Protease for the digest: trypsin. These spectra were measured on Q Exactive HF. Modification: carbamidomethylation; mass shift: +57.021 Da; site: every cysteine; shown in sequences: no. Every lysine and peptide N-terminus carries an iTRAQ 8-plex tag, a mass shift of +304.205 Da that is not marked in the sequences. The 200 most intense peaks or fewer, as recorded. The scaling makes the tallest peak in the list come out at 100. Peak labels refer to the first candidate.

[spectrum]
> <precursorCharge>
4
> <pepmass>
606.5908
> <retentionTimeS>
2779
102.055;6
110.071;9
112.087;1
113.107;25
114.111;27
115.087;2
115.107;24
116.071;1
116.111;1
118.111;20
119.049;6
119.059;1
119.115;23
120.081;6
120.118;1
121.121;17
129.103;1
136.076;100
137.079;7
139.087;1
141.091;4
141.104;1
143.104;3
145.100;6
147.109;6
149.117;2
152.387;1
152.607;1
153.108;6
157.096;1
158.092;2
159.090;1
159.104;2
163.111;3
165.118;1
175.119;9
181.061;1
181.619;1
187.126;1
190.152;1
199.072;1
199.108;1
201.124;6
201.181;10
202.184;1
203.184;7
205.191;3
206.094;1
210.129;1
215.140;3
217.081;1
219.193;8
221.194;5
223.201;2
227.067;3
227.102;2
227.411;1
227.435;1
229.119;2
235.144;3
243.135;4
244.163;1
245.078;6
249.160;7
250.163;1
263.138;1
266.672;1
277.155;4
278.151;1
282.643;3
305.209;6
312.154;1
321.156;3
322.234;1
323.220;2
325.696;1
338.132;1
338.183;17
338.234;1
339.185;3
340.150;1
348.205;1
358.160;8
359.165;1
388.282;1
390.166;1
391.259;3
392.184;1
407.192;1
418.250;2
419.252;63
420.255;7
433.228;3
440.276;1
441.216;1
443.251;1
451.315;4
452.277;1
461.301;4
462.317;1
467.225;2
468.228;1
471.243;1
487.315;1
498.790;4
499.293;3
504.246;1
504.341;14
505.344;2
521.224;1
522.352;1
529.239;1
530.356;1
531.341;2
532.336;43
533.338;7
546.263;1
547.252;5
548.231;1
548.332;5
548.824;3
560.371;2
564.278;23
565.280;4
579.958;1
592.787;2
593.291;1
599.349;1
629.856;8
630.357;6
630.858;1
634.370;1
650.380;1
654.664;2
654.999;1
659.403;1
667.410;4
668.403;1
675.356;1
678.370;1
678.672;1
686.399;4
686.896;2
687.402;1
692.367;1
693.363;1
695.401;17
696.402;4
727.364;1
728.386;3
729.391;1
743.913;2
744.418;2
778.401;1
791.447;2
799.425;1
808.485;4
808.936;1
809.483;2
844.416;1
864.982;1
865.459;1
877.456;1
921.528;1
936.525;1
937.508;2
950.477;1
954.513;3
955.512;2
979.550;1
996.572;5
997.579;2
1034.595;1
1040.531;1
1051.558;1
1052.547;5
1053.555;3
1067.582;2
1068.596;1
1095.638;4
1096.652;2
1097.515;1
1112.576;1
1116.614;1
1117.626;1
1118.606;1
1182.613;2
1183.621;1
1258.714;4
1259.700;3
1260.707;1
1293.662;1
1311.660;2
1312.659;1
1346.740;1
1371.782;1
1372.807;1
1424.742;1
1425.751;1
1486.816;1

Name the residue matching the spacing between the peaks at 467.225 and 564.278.
Peak-to-peak difference 97.053; matches proline (P), residue mass 97.053.

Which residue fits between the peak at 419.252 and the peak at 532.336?
The gap amounts to 113.084; the matching residue is leucine or isoleucine (L/I) at residue mass 113.084.

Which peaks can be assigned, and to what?
136.076 is immonium Y, 419.252 is b1, 532.336 is b2, 114.111 is reporter ion, 113.107 is reporter ion, 115.107 is reporter ion, 564.278 is y4, 119.115 is reporter ion, 118.111 is reporter ion, 695.401 is b3, 338.183 is y2, 121.121 is reporter ion, 504.341 is a2, 175.119 is y1, 358.160 is LED internal, 629.856 is y7²⁺, 420.255 is b1 iso1, 249.160 is IY-CO internal, 533.338 is b2 iso1, 137.079 is immonium Y iso1, 630.357 is y7²⁺ iso1, 102.055 is immonium E, 201.124 is DI-CO internal, 245.078 is ED internal, 1052.547 is b6, 996.572 is y5, 548.332 is y6²⁺, 547.252 is y4-NH3, 498.790 is y5²⁺, 1258.714 is y7, 565.280 is y4 iso1, 243.135 is LE internal, 1095.638 is y6, 808.485 is b4, 667.410 is a3, 696.402 is b3 iso1, 686.399 is y8²⁺, 277.155 is IY internal, 321.156 is y2-NH3, 339.185 is y2 iso1, 235.144 is YV-CO internal, 215.140 is LE-CO internal, 391.259 is a1, 499.293 is y5²⁺ iso1, 1053.555 is b6 iso1, 227.067 is ED-H2O internal, 282.643 is y4²⁺, 227.102 is PE internal, 686.896 is y8²⁺ iso1, 505.344 is a2 iso1, 744.418 is y9²⁺ iso1, 158.092 is y1-NH3, 743.913 is y9²⁺, 997.579 is y5 iso1, 229.119 is DI internal, 809.483 is b4 iso1, 791.447 is b4-NH3, 1311.660 is b8-NH3, 467.225 is y3, 937.508 is y12-H2O²⁺, 521.224 is YLED internal, 112.087 is immonium R-NH3, 678.370 is b3-NH3, 390.166 is PEY internal, 340.150 is LED-H2O internal, 199.108 is PE-CO internal, 1312.659 is b8-NH3 iso1, 359.165 is LED internal iso1, 799.425 is y10-H2O²⁺, 116.111 is reporter ion, 120.118 is reporter ion, 1116.614 is b13-NH3²⁺, 864.982 is y11²⁺, 630.858 is y7²⁺ iso2, 921.528 is b10-H2O²⁺, 1486.816 is y9, 979.550 is y5-NH3, 263.138 is YV internal, 530.356 is KP internal, 687.402 is y8²⁺ iso2, 217.081 is ED-CO internal, 546.263 is y4-H2O, 659.403 is KPE internal, 1371.782 is y8, 250.163 is IY-CO internal iso1, 468.228 is y3 iso1, 1034.595 is b12-H2O²⁺, 471.243 is LEDI internal

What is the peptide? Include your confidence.
NIYLEDIYVKPEYR
Certainty: confident
Other contenders: -

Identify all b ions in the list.
b1, b2, b3, b4 and b6.

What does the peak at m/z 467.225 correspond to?
m/z 467.225 corresponds to y3, i.e. the last 3 residues (EYR), charge 1+.

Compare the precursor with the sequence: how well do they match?
By calculation the m/z is 606.5912, which means an error of -0.7 ppm.

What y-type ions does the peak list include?
y1, y2, y3, y4, y5, y6, y7, y8, y9 and y11.